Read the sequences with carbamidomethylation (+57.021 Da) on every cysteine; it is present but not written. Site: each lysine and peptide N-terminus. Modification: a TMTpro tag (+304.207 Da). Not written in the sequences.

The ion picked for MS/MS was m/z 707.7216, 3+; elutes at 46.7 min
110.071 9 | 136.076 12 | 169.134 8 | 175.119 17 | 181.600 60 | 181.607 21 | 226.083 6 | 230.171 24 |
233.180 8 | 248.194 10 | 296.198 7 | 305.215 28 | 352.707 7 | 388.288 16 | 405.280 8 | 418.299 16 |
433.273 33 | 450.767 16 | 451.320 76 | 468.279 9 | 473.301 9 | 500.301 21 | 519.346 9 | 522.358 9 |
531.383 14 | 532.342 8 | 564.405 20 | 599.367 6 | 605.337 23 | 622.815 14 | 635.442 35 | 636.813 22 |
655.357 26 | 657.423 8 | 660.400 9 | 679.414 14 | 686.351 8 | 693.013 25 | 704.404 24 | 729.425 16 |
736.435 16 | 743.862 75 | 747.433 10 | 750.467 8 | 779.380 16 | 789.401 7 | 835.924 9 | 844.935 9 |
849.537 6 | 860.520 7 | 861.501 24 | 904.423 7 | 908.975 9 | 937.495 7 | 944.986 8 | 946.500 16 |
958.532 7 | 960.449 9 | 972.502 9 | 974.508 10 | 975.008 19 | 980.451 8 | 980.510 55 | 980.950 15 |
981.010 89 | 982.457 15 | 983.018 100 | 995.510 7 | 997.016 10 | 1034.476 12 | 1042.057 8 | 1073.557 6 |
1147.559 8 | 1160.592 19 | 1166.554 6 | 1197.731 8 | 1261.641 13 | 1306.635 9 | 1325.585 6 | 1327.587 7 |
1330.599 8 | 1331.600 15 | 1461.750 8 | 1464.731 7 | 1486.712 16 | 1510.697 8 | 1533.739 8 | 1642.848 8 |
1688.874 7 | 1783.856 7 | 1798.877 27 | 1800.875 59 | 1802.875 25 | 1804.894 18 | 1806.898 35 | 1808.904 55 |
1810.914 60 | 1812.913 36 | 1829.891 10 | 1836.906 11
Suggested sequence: QVQSLTCEVDALK and a sodium ion in place of a proton (+21.982 Da), position not fixed by the fragments, probability 0.90
Protein: Vimentin (Vim, P20152) | Position in protein: 322-334
Annotation: 305.215 is intact tag | 405.280 is a1 | 433.273 is b1 | 451.320 is y1 | 532.342 is b2 | 564.405 is y2 | 622.815 is y8-NH3(2+) | 635.442 is y3 | 660.400 is b3 | 729.425 is b4-H2O | 747.433 is b4 | 750.467 is y4 | 849.537 is y5 | 860.520 is b5 | 1160.592 is y7 | 1261.641 is y8 | 1461.750 is y10 | 1486.712 is b10 | 1688.874 is y12

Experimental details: The sample under study is from Mus musculus. Conditions of this sample: multiplex: pooled TMTpro-16plex channels of mixed experimental conditions. The peptides result from digestion with trypsin. Spectra from Orbitrap Eclipse, fragmentation method HCD.